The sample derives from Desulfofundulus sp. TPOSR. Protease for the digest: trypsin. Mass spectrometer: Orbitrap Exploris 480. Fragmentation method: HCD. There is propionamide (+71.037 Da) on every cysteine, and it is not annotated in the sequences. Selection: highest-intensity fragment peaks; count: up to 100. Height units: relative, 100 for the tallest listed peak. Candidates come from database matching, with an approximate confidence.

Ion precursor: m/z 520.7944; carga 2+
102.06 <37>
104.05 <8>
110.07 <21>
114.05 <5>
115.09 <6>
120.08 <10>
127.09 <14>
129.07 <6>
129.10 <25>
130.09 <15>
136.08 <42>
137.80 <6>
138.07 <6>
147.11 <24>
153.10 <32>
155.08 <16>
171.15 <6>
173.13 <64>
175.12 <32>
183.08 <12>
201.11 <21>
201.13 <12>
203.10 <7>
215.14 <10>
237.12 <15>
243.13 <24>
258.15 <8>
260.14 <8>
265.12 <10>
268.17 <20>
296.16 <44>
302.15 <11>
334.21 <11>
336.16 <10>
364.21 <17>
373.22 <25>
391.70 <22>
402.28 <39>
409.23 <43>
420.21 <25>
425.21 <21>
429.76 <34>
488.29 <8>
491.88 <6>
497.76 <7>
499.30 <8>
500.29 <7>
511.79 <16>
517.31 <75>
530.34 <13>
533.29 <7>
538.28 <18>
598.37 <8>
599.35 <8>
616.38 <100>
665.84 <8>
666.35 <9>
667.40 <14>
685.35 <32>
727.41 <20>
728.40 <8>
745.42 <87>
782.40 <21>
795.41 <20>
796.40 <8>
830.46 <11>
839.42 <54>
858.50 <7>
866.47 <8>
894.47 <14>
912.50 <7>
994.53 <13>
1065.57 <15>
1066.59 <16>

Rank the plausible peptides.
1) [Gln->pyro-Glu]-QALEVDRVK - very high

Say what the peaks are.
102.06 is E immonium, 129.10 is y1-H2O, 130.09 is y1-NH3, 147.11 is y1, 155.08 is a2, 183.08 is b2, 215.14 is internal-LE-CO, 243.13 is internal-LE, 268.17 is a3, 296.16 is b3, 364.21 is y6-H2O++, 373.22 is y6++, 402.28 is y3, 425.21 is b4, 429.76 is y7++, 499.30 is y4-H2O, 511.79 is prec-H2O++, 517.31 is y4, 598.37 is y5-H2O, 599.35 is y5-NH3, 616.38 is y5, 727.41 is y6-H2O, 728.40 is y6-NH3, 745.42 is y6, 795.41 is b7, 866.47 is a8, 894.47 is b8
Further peaks fit a co-eluting peptide: SLGPFEPHR, 2+, precursor 520.27. Ions: 175.12 is y1, 201.13 is b2, 258.15 is b3, 409.23 is y3, 538.28 is y4, 685.35 is y5, 782.40 is y6, 839.42 is y7